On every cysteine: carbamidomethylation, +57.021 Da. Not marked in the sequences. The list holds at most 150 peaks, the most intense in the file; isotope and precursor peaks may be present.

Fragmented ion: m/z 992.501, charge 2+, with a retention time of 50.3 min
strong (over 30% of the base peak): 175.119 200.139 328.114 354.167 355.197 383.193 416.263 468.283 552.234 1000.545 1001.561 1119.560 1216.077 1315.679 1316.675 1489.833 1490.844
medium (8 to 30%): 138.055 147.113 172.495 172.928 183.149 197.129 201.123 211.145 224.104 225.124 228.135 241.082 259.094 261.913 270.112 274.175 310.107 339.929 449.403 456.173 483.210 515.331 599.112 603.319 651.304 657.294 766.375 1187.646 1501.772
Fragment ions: 175.119: y1+ | 197.129: a2+ | 225.124: b2+ | 354.167: b3+ | 416.263: y3+ | 483.210: b4+ | 515.331: y4+ | 552.234: b5-H2O+ | 651.304: b6-H2O+ | 1000.545: y8+ | 1315.679: y11+ | 1316.675: y11+ isotope | 1501.772: y13+
Top hit: (-17.03)-QLEESVDSLNEELVQLR
Reliability: confident
Modifications: cyclisation to pyroglutamate on the N-terminus
Elemental formula: C84H138N22O33
Explained intensity: 39%
Bond coverage: 8 of 16

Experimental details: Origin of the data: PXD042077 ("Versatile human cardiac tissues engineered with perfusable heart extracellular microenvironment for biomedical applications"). The sample was prepared from Sus scrofa domesticus. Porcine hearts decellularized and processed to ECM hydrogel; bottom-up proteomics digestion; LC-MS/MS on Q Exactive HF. The sample was digested using trypsin. Measured on Q Exactive HF (HCD).